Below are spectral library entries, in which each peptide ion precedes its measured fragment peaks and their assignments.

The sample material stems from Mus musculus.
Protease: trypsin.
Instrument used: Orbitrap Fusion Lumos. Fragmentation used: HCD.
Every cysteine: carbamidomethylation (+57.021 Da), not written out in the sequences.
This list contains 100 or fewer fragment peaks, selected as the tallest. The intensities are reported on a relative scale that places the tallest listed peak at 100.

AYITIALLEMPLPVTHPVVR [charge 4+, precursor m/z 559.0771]
119.665 / 1; 120.627 / 1; 121.632 / 2; 136.077 / 12 "imm(Y)"; 146.604 / 2; 169.133 / 6 "int PV-CO"; 174.376 / 2; 175.119 / 3 "y1"; 178.225 / 8; 183.136 / 2
183.150 / 20 "int PL-CO"; 185.128 / 2 "int IA"; 187.144 / 5 "int IT-CO"; 193.797 / 2; 197.129 / 5 "int PV"; 207.114 / 23 "a2"; 211.145 / 11 "int PL"; 215.139 / 8 "int IT"; 233.097 / 2 "int EM-CO"; 235.109 / 12 "b2"
243.134 / 11 "int LE"; 261.091 / 3 "int EM"; 286.176 / 7 "int TIA"; 288.200 / 2; 298.178 / 2 "int PVT"; 298.213 / 4 "int IAL"; 342.187 / 3 "int MPL"; 348.192 / 5 "b3"; 354.714 / 5 "y6^2"; 372.229 / 6 "y10^3"
399.261 / 8 "int ITIA"; 415.910 / 3 "y11^3"; 424.804 / 2; 427.253 / 4; 430.275 / 3; 431.230 / 7 "b4-H2O"; 452.773 / 100 "y8^2"; 452.847 / 4; 470.310 / 13 "y4"; 494.332 / 3
498.289 / 2; 502.269 / 3; 509.316 / 9 "y9^2"; 512.351 / 3; 520.279 / 3; 544.314 / 5 "b5-H2O"; 607.365 / 10 "y5"; 615.357 / 9 "b6-H2O"; 623.364 / 18 "y11^2"; 625.435 / 2
633.366 / 10 "b6"; 645.383 / 3; 678.878 / 6 "y12-H2O^2"; 679.149 / 2; 684.735 / 3; 687.889 / 3 "y12^2"; 688.388 / 4 "y12^2 iso1"; 708.420 / 13 "y6"; 718.457 / 3 "a7"; 728.436 / 7 "b7-H2O"
730.424 / 2; 744.438 / 3 "y13^2"; 745.419 / 3; 746.445 / 12 "b7"; 807.488 / 4 "y7"; 836.489 / 6 "y15^2"; 841.523 / 3 "b8-H2O"; 860.538 / 4; 904.540 / 59 "y8"; 904.731 / 4
970.570 / 3 "b9-H2O"; 988.569 / 5 "b9"; 1114.677 / 13 "y10"; 1116.673 / 3; 1466.994 / 2; 1933.073 / 2; 1988.825 / 2
Probability: 99%